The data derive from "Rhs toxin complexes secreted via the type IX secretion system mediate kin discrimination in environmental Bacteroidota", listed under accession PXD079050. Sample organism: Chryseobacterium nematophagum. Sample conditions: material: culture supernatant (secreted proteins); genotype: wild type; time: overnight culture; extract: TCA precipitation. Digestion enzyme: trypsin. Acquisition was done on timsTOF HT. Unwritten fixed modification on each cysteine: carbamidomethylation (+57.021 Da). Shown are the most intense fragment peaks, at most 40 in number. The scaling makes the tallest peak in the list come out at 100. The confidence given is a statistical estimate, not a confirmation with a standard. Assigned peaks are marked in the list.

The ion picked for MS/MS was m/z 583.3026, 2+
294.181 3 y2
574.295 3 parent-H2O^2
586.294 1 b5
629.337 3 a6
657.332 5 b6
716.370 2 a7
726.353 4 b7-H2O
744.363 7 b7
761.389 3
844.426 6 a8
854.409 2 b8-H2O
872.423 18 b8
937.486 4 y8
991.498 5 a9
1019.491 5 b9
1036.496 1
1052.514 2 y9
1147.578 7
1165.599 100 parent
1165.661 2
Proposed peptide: IDRNSASQFK (prob. 99%)
PTMs: none | Monoisotopic mass: 1164.5887 Da | Precursor mass error: +1.6 ppm | Explained intensity: 93% | Cleavages seen: 7 of 9 | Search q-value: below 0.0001